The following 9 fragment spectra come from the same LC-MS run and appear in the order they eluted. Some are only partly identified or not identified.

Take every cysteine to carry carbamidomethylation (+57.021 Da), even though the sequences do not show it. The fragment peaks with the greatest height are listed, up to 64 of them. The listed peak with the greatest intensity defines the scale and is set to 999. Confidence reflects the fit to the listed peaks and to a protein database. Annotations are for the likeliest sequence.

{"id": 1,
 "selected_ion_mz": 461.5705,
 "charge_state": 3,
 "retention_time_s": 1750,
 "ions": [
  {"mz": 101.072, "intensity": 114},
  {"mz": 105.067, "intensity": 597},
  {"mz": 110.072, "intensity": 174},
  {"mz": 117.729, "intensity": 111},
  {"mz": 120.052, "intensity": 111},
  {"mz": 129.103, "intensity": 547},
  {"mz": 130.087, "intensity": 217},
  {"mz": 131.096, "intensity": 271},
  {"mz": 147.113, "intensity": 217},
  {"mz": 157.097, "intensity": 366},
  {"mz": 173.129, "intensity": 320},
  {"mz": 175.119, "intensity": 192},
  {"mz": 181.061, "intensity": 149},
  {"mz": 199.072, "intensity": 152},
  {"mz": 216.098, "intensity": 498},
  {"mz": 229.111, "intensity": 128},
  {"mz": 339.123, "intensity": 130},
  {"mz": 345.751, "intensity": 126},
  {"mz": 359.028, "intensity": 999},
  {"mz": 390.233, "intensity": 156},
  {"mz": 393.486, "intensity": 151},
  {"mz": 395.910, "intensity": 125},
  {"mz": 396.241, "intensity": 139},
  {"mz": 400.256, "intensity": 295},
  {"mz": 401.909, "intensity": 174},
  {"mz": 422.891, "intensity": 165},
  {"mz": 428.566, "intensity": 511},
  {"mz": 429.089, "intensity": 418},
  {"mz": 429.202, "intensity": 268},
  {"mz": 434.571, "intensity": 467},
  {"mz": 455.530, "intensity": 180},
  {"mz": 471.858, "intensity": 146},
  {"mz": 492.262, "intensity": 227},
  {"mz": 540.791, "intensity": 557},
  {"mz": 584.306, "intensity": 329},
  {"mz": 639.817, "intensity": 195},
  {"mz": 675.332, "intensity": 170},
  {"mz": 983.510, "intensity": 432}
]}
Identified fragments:
- 147.11: y1+ +K
- 400.26: y4+ +GPV
- 983.51: y9+
- 492.26: y9++
- 540.79: y10++ +P
- 584.31: y11++ +S
- 216.10: b2+ +SQ
- 129.10: y1-H2O+
- 130.09: y1-NH3+
- 639.82: y12-NH3++
- 199.07: b2-NH3+
- 101.07: immonium Q
First choice: SQSPPKENDGPVK, 0.90
Mods: none
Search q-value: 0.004
Order not shown by the fragments: S1-Q2, P5-D9, G10-V12

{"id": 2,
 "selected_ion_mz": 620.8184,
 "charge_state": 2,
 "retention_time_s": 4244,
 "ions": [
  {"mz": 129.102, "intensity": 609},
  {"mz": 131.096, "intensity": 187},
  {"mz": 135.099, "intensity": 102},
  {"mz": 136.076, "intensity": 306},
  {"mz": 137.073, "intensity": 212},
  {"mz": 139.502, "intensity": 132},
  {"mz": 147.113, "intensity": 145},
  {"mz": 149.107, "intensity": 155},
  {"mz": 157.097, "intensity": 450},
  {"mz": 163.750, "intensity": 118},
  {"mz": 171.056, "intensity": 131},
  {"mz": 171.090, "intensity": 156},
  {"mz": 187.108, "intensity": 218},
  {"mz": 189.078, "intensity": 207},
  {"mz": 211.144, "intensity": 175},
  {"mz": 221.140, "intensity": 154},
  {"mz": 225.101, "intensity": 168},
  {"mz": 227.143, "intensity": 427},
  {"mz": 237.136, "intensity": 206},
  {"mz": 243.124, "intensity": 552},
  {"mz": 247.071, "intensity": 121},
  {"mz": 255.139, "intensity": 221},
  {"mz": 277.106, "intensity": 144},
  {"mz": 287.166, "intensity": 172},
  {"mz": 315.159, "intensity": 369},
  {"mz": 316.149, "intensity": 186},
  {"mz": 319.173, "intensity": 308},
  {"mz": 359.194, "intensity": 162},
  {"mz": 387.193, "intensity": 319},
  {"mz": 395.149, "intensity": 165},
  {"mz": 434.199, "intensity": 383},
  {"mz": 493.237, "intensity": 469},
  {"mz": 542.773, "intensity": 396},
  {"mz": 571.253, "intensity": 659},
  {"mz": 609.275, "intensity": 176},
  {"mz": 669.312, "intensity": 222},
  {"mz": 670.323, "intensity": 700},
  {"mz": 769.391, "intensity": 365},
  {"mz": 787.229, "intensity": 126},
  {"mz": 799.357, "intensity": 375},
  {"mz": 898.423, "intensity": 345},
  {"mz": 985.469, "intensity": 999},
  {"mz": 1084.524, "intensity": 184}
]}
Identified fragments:
- 319.17: y3+ +SGR
- 434.20: y4+ +D
- 571.25: y5+ +H
- 670.32: y6+ +V
- 769.39: y7+ +V
- 898.42: y8+ +E
- 985.47: y9+ +S
- 493.24: y9++
- 1084.52: y10+ +V
- 542.77: y10++
- 157.10: b2+ +GV
- 129.10: a2+
- 187.11: int(VS)
- 237.14: int(VH)
- 316.15: int(VSE)
First choice: GVVSEVVHDSGR, 0.99
Mods: none
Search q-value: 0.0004
Order not shown by the fragments: G1-V2, S10-R12

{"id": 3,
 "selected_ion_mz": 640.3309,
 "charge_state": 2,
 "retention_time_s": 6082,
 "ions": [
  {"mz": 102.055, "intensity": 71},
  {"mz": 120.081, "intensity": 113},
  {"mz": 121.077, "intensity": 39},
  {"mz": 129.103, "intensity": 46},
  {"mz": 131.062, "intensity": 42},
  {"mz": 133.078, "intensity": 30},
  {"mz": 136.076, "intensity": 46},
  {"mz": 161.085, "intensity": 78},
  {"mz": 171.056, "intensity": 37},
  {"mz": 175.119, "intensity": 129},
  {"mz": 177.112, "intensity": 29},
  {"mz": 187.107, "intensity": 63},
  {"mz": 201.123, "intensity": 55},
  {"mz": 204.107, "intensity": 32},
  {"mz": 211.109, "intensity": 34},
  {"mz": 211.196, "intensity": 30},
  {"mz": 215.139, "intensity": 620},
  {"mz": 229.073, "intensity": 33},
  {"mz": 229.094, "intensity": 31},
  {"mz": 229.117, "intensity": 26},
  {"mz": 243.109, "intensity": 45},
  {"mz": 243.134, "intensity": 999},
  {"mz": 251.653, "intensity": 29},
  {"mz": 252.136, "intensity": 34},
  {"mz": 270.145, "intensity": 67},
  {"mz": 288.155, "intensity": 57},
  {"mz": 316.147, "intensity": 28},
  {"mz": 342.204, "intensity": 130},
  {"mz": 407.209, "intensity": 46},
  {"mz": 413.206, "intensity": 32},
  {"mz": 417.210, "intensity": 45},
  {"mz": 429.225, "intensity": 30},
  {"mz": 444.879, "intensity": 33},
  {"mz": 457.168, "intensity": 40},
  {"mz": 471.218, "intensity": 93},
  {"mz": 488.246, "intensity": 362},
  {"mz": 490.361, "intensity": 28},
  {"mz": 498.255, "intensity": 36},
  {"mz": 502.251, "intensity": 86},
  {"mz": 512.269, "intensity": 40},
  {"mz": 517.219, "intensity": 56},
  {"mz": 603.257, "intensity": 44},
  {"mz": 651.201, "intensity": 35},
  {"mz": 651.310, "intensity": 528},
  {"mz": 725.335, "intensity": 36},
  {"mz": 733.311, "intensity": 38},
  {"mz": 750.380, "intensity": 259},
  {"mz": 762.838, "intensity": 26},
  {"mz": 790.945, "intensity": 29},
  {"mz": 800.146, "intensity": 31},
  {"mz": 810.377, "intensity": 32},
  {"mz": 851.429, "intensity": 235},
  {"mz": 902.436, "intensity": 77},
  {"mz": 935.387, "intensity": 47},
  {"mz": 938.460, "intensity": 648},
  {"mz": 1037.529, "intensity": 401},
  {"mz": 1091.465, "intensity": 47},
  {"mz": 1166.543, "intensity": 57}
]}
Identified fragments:
- 175.12: y1+ +R
- 488.25: y4+ +PSE
- 651.31: y5+ +Y
- 750.38: y6+ +V
- 851.43: y7+ +T
- 938.46: y8+ +S
- 1037.53: y9+ +V
- 243.13: b2+ +LE
- 342.20: b3+ +V
- 471.22: y4-NH3+
- 417.21: y7-H2O++
- 512.27: b5-H2O+
- 215.14: a2+
- 187.11: int(VS)
- 201.12: int(TV)
- 211.11: int(EV-H2O)
- 229.12: int(EV)
- 270.15: int(VST-H2O)
- 288.16: int(VST)
- 102.06: immonium E
- 136.08: immonium Y
First choice: LEVSTVYPSER, 0.99
Mods: none
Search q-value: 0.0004
Order not shown by the fragments: L1-E2, P8-E10

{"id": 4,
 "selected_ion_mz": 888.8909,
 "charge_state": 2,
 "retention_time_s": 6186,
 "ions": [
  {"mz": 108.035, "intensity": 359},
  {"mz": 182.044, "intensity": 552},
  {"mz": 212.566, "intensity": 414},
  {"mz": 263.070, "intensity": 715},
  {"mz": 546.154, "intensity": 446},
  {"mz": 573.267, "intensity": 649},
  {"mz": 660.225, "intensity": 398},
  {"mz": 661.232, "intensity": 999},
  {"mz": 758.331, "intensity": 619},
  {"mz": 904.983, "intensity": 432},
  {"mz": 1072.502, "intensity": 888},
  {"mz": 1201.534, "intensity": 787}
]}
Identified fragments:
- 573.27: y5+
- 758.33: y7+ +AN
- 1072.50: y11+
- 1201.53: y12+ +E
- 263.07: b2+ +DM[Oxidation]
First choice: DM[Oxidation]AELEGGSIANPDEGR, 0.90
Mods: oxidation on M2
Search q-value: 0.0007
Order not shown by the fragments: D1-M2, A3-L5, G7-I10, A11-N12, P13-R17

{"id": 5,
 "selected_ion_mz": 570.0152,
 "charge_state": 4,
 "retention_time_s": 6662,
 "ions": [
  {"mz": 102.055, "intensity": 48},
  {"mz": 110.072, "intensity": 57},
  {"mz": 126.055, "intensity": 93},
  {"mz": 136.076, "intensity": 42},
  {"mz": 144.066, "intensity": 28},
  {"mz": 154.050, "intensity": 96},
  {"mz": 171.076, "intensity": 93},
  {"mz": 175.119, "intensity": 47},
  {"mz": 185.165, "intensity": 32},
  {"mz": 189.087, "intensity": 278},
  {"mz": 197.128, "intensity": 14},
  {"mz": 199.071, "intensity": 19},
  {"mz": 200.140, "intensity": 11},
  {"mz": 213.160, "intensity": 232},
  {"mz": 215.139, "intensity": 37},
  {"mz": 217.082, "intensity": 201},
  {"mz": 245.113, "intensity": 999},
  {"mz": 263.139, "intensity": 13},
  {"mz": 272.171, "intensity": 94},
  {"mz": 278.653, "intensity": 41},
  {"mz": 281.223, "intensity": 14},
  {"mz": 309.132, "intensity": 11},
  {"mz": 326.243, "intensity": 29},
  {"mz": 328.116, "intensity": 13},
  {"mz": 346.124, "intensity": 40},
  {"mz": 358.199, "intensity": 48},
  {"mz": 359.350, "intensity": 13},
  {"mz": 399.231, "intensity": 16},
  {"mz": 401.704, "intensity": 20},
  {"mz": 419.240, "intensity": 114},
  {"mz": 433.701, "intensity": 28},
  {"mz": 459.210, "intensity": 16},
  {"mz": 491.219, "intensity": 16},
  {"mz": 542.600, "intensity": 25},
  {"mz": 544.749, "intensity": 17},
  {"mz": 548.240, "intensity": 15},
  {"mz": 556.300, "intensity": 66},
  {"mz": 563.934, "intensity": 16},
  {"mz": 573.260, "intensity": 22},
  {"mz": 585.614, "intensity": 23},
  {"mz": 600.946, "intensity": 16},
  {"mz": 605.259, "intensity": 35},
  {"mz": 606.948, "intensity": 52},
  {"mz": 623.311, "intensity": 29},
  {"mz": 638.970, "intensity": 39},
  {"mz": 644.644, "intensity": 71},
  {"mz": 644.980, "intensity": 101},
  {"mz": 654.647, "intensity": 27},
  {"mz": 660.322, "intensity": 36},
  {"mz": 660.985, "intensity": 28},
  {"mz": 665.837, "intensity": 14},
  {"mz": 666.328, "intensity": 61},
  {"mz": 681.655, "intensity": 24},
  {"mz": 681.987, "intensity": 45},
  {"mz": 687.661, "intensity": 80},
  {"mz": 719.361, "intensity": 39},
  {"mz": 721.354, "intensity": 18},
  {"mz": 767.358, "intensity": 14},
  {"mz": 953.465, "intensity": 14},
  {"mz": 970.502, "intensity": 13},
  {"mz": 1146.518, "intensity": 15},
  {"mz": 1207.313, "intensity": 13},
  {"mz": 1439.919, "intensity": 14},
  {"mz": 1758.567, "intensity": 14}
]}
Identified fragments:
- 175.12: y1+ +R
- 272.17: y2+ +P
- 419.24: y3+ +F
- 556.30: y4+ +H
- 278.65: y4++
- 719.36: y5+ +Y
- 433.70: y6++ +M[Oxidation]
- 491.22: y7++ +D
- 548.24: y8++ +N
- 605.26: y10++ +GG
- 767.36: y13++ +PNL
- 563.93: y14+++ +R
- 606.95: y15+++ +E
- 644.64: y16+++ +L
- 687.66: y17+++ +E
- 217.08: b2+ +SE
- 346.12: b3+ +E
- 459.21: b4+ +L
- 401.70: y6-CH4SO++
- 573.26: y10-CH4SO++
- 199.07: b2-H2O+
- 328.12: b3-H2O+
- 189.09: a2+
- 102.06: immonium E
- 110.07: immonium H
- 136.08: immonium Y
- 644.98: y16+++ iso1
First choice: SEELERPNLGGNDM[Oxidation]YHFPR, 0.99
Mods: oxidation on M14
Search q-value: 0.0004
Order not shown by the fragments: S1-E2, P7-L9

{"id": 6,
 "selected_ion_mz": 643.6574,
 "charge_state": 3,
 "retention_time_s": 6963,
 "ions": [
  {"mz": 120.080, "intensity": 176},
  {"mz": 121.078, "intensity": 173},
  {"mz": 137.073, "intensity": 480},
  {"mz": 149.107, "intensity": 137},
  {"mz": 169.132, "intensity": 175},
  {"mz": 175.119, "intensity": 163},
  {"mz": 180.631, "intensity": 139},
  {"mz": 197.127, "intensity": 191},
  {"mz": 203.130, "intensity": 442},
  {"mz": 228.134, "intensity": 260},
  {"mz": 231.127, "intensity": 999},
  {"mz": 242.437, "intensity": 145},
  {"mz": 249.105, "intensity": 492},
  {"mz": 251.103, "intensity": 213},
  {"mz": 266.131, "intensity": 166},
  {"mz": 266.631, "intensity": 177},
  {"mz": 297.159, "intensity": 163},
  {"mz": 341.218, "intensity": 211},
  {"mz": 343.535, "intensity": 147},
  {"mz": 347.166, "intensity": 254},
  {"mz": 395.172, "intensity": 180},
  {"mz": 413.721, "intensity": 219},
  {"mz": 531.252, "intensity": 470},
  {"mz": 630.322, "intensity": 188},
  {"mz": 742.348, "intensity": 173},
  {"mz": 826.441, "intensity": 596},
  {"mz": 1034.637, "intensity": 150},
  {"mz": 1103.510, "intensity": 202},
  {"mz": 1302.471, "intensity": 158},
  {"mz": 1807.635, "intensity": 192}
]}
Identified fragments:
- 175.12: y1+ +R
- 531.25: y5+
- 266.13: y5++
- 630.32: y6+ +V
- 826.44: y8+ +PV
- 413.72: y8++
- 1103.51: b11+
- 120.08: immonium F
First choice: KFGATDGPTPMPVVPGSDR, 0.60; else something else, 0.40

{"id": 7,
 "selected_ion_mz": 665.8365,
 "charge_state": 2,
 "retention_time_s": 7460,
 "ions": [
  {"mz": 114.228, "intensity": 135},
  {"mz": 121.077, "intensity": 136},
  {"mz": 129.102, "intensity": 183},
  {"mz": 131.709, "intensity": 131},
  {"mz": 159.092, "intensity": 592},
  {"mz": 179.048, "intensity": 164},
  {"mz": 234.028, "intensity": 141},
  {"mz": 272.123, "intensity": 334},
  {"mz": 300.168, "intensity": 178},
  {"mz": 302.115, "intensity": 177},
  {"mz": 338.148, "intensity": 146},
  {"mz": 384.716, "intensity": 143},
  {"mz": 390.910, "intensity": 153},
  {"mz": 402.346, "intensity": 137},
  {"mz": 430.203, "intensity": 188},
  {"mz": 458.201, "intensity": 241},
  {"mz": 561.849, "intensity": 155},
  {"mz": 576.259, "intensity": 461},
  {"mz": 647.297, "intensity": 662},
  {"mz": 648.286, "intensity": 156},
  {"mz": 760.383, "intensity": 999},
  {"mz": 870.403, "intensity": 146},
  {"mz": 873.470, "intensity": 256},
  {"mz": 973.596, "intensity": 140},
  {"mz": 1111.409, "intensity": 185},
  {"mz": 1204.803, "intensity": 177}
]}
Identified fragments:
- 576.26: y5+
- 647.30: y6+ +A
- 760.38: y7+ +I
- 873.47: y8+ +I
- 272.12: b3+ +VGD
- 458.20: b4+ +W
- 129.10: a2+
- 300.17: int(WI)
- 302.12: int(DW)
- 159.09: immonium W
First choice: VGDWIIAGENEK, 0.90
Mods: none
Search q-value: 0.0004
Order not shown by the fragments: V1-D3, G8-K12

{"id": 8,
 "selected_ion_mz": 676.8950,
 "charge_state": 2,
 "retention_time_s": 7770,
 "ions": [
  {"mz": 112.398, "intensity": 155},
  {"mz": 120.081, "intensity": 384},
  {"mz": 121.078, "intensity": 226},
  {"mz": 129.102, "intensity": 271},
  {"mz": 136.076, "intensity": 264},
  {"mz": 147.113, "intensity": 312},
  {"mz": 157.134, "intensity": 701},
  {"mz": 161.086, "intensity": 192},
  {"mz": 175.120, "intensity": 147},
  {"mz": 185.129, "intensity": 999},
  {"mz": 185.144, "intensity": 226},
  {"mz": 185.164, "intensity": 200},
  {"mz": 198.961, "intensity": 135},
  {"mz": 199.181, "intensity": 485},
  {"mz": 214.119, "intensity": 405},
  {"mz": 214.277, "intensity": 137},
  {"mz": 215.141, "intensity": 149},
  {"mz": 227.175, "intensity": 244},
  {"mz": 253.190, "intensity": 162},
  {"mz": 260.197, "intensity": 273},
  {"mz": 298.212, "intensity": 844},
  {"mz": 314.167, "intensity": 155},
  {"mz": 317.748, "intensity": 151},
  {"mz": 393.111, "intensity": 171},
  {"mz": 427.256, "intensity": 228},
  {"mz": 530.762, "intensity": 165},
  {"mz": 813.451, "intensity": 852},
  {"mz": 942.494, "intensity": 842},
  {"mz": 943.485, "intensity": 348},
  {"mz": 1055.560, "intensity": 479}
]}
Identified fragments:
- 147.11: y1+ +K
- 260.20: y2+ +L
- 813.45: y9+
- 942.49: y10+ +E
- 1055.56: y11+ +I
- 185.13: b2+ +AI
- 298.21: b3+ +I
- 129.10: y1-H2O+
- 157.13: a2+
- 199.18: int(II-CO)
- 227.18: int(II)
First choice: AIIIEGGGGPEVLK, 0.90
Mods: none
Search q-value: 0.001
Order not shown by the fragments: A1-I2, G6-V12

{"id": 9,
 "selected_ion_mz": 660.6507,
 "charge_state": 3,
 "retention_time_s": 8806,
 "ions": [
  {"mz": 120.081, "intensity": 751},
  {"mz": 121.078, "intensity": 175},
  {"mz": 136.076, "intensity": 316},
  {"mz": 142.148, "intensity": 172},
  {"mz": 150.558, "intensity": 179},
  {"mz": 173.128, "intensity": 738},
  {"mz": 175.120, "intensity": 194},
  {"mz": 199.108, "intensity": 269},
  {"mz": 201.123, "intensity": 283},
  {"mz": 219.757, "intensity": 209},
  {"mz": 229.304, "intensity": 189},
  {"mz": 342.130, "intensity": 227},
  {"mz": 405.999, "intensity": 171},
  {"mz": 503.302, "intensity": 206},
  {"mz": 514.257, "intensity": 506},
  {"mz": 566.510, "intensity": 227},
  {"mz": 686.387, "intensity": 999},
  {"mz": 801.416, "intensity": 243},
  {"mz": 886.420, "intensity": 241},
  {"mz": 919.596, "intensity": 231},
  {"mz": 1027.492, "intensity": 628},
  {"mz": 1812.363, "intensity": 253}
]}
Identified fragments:
- 175.12: y1+ +R
- 686.39: y6+
- 801.42: y7+ +D
- 1027.49: y9+ +PE
- 514.26: y9++
- 201.12: b2+ +SI
- 173.13: a2+
- 342.13: int(PED)
- 120.08: immonium F
- 136.08: immonium Y
First choice: SIDAGAAYGFPEDPETIAR, 0.90
Mods: none
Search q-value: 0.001
Order not shown by the fragments: S1-I2, D3-F10, P11-E12, P14-A18

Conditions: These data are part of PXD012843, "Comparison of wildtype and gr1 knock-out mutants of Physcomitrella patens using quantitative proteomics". Material from Physcomitrium patens was analysed. The study asks how loss of the plastid/mitochondrial glutathione reductase GR1 affects the moss proteome and redox balance. Wild-type background (redox sensor line) and gr1 knockout protonema were metabolically labelled with 15N and mixed, under low light or after 1 h of high light, with one label swap per light condition. Sample details: material: protonema; treatment: low light; mixed genotypes: wild type background (plastid roGFP2 sensor line) and gr1 knockout. Protein cleavage by trypsin. Fragmentation was carried out by HCD, with Q Exactive as the instrument.